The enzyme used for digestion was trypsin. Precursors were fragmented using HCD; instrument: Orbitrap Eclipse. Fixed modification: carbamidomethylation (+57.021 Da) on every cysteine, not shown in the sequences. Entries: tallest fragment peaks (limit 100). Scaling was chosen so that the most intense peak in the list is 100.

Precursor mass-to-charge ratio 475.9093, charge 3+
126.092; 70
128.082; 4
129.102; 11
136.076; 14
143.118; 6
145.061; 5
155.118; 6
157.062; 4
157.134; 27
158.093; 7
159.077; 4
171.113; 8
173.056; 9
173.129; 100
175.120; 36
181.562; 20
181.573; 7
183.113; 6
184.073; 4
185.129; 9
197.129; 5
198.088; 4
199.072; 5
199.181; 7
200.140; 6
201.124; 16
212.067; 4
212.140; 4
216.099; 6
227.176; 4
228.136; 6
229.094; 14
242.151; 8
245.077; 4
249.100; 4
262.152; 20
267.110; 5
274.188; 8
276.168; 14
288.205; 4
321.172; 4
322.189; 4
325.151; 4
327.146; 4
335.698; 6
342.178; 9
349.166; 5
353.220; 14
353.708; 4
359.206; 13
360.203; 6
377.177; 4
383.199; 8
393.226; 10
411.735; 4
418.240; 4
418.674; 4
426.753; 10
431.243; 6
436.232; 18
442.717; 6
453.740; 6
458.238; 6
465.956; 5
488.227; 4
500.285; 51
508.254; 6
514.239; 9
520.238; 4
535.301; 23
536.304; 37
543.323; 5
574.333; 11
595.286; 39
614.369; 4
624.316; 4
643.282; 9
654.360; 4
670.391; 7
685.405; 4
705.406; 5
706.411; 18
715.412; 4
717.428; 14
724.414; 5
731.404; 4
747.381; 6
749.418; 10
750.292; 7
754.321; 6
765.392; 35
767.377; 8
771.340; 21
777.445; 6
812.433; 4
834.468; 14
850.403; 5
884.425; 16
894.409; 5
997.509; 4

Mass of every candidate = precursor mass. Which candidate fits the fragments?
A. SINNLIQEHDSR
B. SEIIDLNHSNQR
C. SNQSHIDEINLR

Answer: A

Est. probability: 99%
Peaks accounted for: 158.09 y1-NH3, 173.13 a2, 175.12 y1, 183.11 b2-H2O, 201.12 b2, 262.15 y2, 342.18 internal INN, 377.18 y3, 442.72 y7(2+), 508.25 internal IQEH, 514.24 y4, 643.28 y5, 754.32 y6-NH3, 771.34 y6, 884.43 y7, 997.51 y8